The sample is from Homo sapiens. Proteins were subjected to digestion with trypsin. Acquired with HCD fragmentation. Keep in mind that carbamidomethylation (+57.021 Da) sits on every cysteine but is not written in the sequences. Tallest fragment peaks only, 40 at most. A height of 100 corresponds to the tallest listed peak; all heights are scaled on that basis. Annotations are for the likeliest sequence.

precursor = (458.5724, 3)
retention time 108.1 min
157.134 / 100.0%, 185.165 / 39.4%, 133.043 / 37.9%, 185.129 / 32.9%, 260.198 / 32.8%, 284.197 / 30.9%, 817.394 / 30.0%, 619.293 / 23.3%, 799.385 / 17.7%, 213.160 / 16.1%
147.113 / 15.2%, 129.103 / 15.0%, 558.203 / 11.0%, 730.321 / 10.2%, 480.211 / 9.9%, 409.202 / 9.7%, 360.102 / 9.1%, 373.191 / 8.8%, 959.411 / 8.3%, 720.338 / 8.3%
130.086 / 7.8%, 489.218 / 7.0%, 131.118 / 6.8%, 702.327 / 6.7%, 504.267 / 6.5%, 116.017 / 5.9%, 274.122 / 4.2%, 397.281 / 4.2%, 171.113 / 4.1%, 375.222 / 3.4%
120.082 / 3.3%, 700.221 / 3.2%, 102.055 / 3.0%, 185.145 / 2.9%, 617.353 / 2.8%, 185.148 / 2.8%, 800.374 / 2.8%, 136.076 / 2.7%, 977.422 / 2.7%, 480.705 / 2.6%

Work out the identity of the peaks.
[(147.113, "y1 +K"), (260.198, "y2 +L"), (375.222, "y3 +D"), (504.267, "y4 +E"), (619.293, "y5 +D"), (720.338, "y6 +T"), (817.394, "y7 +P"), (409.202, "y7++"), (977.422, "y8 +C"), (489.218, "y8++"), (185.129, "b2 +AI"), (284.197, "b3 +V"), (397.281, "b4 +I"), (129.103, "y1-H2O"), (130.086, "y1-NH3"), (702.327, "y6-H2O"), (799.385, "y7-H2O"), (800.374, "y7-NH3"), (959.411, "y8-H2O"), (480.211, "y8-H2O++"), (480.705, "y8-NH3++"), (157.134, "a2"), (185.165, "int(IV-CO)"), (213.160, "int(IV)"), (274.122, "int(IC)"), (360.102, "int(DED)"), (373.191, "int(VIC)"), (558.203, "int(PTDED)"), (102.055, "immonium E"), (133.043, "immonium C(cam)")]

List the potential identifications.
{"AIVICPTDEDLK": "99%"}

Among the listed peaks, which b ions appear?
b2, b3 and b4.

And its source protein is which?
Heterogeneous nuclear ribonucleoprotein U-like protein 1 (HNRNPUL1, Q9BUJ2), residues 528 to 539.

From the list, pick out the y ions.
y1, y2, y3, y4, y5, y6, y7 and y8.